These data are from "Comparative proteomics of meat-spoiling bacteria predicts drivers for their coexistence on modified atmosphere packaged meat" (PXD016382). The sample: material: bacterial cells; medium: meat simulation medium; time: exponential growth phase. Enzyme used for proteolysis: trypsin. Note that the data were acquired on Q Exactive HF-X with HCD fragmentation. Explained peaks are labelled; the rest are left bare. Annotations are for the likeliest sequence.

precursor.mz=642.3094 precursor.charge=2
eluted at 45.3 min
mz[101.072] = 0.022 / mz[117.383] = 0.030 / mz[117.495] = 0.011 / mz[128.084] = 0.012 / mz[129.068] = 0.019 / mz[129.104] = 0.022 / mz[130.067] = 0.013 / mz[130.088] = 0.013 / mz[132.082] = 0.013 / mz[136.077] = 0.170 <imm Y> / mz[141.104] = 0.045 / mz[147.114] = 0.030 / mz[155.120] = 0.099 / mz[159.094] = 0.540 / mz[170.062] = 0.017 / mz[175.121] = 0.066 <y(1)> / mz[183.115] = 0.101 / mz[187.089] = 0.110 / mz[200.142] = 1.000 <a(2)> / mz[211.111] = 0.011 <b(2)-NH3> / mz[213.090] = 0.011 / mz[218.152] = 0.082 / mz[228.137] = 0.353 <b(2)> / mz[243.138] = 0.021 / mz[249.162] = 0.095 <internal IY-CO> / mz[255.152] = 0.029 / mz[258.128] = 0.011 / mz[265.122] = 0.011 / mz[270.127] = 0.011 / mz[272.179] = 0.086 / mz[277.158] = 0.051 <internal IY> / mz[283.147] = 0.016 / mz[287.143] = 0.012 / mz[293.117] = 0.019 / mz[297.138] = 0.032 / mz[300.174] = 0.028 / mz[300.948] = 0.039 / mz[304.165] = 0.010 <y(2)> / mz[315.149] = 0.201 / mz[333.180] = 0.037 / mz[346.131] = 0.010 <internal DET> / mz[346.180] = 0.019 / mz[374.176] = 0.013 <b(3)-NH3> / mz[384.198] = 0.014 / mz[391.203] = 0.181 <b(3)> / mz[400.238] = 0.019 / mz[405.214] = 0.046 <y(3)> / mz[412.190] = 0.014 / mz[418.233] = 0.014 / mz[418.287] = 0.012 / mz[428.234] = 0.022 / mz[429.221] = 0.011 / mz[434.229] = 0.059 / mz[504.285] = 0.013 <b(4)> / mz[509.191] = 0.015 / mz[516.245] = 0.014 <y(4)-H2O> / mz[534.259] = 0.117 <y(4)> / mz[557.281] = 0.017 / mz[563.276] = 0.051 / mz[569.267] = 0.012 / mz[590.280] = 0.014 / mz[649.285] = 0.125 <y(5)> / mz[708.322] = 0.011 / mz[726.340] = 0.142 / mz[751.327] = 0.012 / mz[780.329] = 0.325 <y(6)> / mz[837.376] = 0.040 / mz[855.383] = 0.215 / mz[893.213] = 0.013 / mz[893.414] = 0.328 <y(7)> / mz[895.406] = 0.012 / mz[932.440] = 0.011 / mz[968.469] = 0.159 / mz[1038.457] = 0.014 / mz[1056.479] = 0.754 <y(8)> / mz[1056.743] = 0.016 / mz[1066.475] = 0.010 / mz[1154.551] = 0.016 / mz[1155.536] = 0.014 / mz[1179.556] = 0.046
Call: NIYLMDETER - near certain, 99%
Elemental formula: C54H86N14O20S | Explained intensity: 57% | Cleavages seen: 8 of 9 | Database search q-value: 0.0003 | Residues the ladder does not order: N1-I2